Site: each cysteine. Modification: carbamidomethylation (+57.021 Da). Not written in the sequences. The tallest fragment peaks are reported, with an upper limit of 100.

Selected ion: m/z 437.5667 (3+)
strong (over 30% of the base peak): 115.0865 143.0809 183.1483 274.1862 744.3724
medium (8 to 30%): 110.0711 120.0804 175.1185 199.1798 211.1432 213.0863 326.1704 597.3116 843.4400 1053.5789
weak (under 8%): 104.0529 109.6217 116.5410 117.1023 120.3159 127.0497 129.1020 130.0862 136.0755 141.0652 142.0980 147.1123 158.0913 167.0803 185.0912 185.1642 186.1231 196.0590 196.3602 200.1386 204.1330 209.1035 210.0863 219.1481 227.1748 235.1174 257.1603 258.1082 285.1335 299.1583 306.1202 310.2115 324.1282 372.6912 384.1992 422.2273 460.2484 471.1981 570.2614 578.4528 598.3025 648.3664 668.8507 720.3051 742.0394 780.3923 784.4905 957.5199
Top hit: AADPIVFHADVR
Est. probability: 99%
Mods: none
Molecular formula: C59H91N17O17
What each peak is: 175.1185 -> y(1), 274.1862 -> y(2), 460.2484 -> y(4), 597.3116 -> y(5), 299.1583 -> y(5)++, 744.3724 -> y(6), 372.6912 -> y(6)++, 843.4400 -> y(7), 422.2273 -> y(7)++, 1053.5789 -> y(9), 143.0809 -> b(2), 258.1082 -> b(3), 158.0913 -> y(1)-NH3, 257.1603 -> y(2)-NH3, 115.0865 -> a(2), 183.1483 -> int(PI-CO), 185.0912 -> int(DP-CO), 209.1035 -> int(HA), 211.1432 -> int(PI), 213.0863 -> int(DP), 285.1335 -> int(FH), 310.2115 -> int(PIV), 324.1282 -> int(HAD), 326.1704 -> int(DPI), 384.1992 -> int(VFH), 471.1981 -> int(FHAD), 110.0711 -> immonium H, 120.0804 -> immonium F

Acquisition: Enzyme used for proteolysis: trypsin. MS used: Q Exactive. Fragment peaks have been charge-reduced to 1+ wherever their charge could be determined.